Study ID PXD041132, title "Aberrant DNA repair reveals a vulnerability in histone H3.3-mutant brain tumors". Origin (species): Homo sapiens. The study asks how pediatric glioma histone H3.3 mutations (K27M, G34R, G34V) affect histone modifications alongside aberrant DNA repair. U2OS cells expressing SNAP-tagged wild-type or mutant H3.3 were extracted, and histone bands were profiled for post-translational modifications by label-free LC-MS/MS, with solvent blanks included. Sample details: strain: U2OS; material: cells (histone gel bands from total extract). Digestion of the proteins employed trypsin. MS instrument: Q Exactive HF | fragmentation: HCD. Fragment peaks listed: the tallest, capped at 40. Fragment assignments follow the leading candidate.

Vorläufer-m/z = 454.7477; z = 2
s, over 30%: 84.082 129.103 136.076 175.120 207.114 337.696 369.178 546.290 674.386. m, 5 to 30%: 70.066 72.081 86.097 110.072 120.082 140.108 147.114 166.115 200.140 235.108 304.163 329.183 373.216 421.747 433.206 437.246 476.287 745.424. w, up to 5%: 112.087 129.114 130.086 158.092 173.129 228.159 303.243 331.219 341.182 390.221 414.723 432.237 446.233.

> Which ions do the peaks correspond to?
175.120 y1; 304.163 y2; 433.206 y3; 546.290 y4; 674.386 y5; 337.696 y5^2; 745.424 y6; 373.216 y6^2; 235.108 b2; 476.287 b4; 158.092 y1-NH3; 329.183 y5-NH3^2; 207.114 a2; 446.233 parent-NH3^2; 200.140 internal AK; 84.082 immonium K-NH3; 86.097 immonium L/I; 112.087 immonium R-NH3; 129.114 immonium R; 136.076 immonium Y

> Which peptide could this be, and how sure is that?
YAKLEER (0.99)

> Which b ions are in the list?
b2 and b4.